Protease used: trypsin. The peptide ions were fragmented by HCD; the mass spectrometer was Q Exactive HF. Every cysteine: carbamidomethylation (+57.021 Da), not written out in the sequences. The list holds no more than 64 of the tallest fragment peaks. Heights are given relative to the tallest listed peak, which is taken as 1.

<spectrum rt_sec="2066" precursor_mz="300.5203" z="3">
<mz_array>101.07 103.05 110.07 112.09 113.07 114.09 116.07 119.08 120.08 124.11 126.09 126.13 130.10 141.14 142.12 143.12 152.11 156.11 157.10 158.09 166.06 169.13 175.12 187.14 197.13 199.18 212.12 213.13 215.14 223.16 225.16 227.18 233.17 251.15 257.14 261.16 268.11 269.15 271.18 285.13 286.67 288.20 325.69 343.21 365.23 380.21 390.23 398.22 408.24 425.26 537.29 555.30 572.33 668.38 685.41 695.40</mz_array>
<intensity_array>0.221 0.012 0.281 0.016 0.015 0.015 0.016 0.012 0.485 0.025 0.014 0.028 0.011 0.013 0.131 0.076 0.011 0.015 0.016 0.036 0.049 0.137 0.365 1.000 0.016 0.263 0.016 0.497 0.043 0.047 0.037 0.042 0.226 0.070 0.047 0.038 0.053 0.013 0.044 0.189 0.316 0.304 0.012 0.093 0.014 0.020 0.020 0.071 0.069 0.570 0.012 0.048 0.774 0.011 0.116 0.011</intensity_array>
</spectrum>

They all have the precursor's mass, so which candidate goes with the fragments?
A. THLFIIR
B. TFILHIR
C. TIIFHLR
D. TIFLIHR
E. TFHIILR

Candidate C.

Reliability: very high, 99%
Fragment annotation: {"imm. H": 110.07, "imm. R-NH3": 112.09, "imm. F": 120.08, "y1-NH3": 158.09, "y1": 175.12, "a2": 187.14, "b2-H2O": 197.13, "int(II-CO)": 199.18, "y3(2+)": 213.13, "b2": 215.14, "int(HL-CO)": 223.16, "int(II)": 227.18, "int(IF-CO)": 233.17, "int(HL)": 251.15, "int(FH-CO)": 257.14, "int(IF)": 261.16, "y2-NH3": 271.18, "int(FH)": 285.13, "y4(2+)": 286.67, "y2": 288.20, "y5(2+)": 343.21, "int(IFH)": 398.22, "y3-NH3": 408.24, "y3": 425.26, "y4-NH3": 555.30, "y4": 572.33, "y5-NH3": 668.38, "y5": 685.41}